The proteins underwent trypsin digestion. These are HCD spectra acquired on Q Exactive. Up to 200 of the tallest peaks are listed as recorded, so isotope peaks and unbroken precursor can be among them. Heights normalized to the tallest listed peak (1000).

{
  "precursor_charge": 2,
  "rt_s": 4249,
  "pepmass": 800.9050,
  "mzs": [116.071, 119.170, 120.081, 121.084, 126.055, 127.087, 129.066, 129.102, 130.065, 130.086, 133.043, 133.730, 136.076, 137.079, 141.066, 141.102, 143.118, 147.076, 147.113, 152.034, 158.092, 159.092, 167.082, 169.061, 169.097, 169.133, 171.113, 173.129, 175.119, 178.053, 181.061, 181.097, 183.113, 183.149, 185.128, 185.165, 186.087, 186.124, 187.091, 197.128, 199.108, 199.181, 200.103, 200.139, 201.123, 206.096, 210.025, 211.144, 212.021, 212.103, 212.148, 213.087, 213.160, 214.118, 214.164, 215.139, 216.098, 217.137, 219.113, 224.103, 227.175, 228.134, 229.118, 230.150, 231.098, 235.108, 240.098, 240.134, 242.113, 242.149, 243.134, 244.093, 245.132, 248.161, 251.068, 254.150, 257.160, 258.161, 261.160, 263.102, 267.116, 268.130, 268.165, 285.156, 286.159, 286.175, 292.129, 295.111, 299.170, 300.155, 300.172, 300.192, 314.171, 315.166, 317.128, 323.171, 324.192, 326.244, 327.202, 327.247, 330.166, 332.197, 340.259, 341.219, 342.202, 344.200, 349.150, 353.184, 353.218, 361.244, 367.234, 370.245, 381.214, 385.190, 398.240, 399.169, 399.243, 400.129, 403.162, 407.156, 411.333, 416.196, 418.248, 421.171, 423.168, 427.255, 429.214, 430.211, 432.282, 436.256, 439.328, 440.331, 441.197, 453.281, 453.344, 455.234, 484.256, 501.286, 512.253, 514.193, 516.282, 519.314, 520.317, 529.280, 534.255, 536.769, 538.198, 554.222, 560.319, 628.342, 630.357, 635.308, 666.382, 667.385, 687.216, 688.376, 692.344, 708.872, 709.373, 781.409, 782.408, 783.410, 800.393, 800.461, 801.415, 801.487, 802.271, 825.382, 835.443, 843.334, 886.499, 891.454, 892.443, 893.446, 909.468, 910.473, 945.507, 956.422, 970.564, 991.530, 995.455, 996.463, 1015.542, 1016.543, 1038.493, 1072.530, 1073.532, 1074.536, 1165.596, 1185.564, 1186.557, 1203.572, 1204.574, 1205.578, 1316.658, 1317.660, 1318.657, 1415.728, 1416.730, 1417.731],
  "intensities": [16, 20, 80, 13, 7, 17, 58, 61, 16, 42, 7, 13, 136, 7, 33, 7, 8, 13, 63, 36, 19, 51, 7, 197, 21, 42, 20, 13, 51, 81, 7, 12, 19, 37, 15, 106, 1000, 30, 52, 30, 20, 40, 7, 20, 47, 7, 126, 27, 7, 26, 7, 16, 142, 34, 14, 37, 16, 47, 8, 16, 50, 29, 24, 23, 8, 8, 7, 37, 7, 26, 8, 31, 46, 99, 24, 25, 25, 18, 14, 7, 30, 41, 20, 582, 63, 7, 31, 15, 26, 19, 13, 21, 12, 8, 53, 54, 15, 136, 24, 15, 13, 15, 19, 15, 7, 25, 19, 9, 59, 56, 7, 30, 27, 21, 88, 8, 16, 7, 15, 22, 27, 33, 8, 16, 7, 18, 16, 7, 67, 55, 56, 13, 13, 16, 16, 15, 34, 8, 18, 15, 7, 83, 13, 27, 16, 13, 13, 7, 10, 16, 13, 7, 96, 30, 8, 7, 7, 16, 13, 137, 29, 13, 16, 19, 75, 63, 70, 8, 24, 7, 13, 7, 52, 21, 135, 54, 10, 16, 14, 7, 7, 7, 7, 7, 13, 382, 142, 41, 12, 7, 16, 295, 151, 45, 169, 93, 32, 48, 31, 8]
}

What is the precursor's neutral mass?
First m/z − 1.00728, then × 2: 1599.795 Da.

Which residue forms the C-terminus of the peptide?
K, that is, lysine.

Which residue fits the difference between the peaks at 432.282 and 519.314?
gap=87.032; residue=serine (S); residue mass=87.032

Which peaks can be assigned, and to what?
[(147.113, "y1"), (248.161, "y2"), (361.244, "y3"), (432.282, "y4"), (519.314, "y5"), (666.382, "y6"), (781.409, "y7"), (909.468, "y8"), (455.234, "y8++"), (1072.530, "y9"), (536.769, "y9++"), (1203.572, "y10"), (1316.658, "y11"), (1415.728, "y12"), (186.087, "b2"), (285.156, "b3"), (398.240, "b4"), (529.280, "b5"), (692.344, "b6"), (129.102, "y1-H2O"), (130.086, "y1-NH3"), (230.150, "y2-H2O"), (891.454, "y8-H2O"), (892.443, "y8-NH3"), (1185.564, "y10-H2O"), (169.061, "b2-NH3"), (268.130, "b3-NH3"), (381.214, "b4-NH3"), (512.253, "b5-NH3"), (158.092, "a2"), (257.160, "a3"), (370.245, "a4"), (501.286, "a5"), (185.128, "internal AL"), (185.165, "internal VL-CO"), (197.128, "internal LT-H2O"), (200.139, "internal QV-CO"), (213.160, "internal VL"), (215.139, "internal LT"), (216.098, "internal QD-CO"), (217.137, "internal LM-CO"), (228.134, "internal QV"), (235.108, "internal FS"), (244.093, "internal QD"), (245.132, "internal LM"), (263.102, "internal DF"), (267.116, "internal MY-CO"), (268.165, "internal ALT-H2O"), (286.175, "internal ALT"), (292.129, "internal YQ"), (295.111, "internal MY"), (341.219, "internal QVL"), (344.200, "internal VLM"), (407.156, "internal YQD"), (421.171, "internal DFSA"), (423.168, "internal MYQ"), (538.198, "internal MYQD"), (554.222, "internal YQDF"), (120.081, "imm. F"), (136.076, "imm. Y"), (121.084, "imm. F 13C"), (137.079, "imm. Y 13C"), (187.091, "b2 13C"), (214.164, "internal VL 13C"), (286.159, "b3 13C"), (399.243, "b4 13C"), (520.317, "y5 13C"), (667.385, "y6 13C"), (782.408, "y7 13C"), (783.410, "y7 13C2"), (893.446, "y8-NH3 13C"), (910.473, "y8 13C"), (1073.532, "y9 13C"), (1074.536, "y9 13C2"), (1204.574, "y10 13C"), (1205.578, "y10 13C2"), (1317.660, "y11 13C"), (1318.657, "y11 13C2"), (1416.730, "y12 13C"), (1417.731, "y12 13C2")]

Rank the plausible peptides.
GQVLMYQDFSALTK
Estimated confidence: 99%

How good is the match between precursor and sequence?
Expected m/z 800.9056; deviation -0.8 ppm.

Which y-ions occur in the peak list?
y1, y2, y3, y4, y5, y6, y7, y8, y9, y10, y11 and y12.

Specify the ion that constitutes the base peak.
At m/z 186.087: b2, corresponding to the first 2 residues (GQ), charge 1+.

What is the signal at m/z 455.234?
m/z 455.234 is labelled y8++, which refers to the last 8 residues (QDFSALTK), charge 2+.